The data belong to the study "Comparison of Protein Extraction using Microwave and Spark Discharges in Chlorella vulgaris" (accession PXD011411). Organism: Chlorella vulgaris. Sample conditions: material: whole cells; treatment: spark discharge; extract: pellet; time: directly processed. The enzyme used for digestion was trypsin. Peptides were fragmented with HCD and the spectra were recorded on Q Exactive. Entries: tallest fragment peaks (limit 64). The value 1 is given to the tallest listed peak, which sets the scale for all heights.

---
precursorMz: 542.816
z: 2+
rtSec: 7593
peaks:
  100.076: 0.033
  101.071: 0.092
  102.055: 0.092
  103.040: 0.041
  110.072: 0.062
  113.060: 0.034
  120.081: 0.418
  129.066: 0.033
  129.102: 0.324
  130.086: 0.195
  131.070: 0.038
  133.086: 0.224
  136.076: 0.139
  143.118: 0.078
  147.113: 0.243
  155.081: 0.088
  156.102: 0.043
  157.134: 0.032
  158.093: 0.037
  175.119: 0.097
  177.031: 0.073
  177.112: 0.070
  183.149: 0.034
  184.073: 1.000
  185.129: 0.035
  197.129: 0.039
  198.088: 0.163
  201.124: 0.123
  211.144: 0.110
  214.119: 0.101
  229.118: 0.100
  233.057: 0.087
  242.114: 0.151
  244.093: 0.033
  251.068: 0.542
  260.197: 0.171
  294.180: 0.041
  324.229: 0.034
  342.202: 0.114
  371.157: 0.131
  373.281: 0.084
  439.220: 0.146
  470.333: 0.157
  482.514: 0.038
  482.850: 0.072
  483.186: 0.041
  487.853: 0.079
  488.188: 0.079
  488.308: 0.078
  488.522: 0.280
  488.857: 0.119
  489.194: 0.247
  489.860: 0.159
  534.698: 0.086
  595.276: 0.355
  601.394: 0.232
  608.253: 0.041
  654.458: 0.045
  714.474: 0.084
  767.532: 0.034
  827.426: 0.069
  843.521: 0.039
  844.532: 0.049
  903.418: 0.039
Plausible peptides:
- (+26.02)-TNEILDILK 85%
Share of listed intensity explained: 24%
Backbone bonds with an ion: 7 of 8
Taxon: Chlorella vulgaris
Observed mass: 1083.617 Da
Order taken from the database: T1-N2
What each peak is: 100.076: a1, 102.055: imm. E, 129.102: y1-H2O, 130.086: y1-NH3, 147.113: y1, 214.119: a2, 242.114: b2, 260.197: y2, 371.157: b3, 373.281: y3, 488.308: y4, 601.394: y5, 714.474: y6, 843.521: y7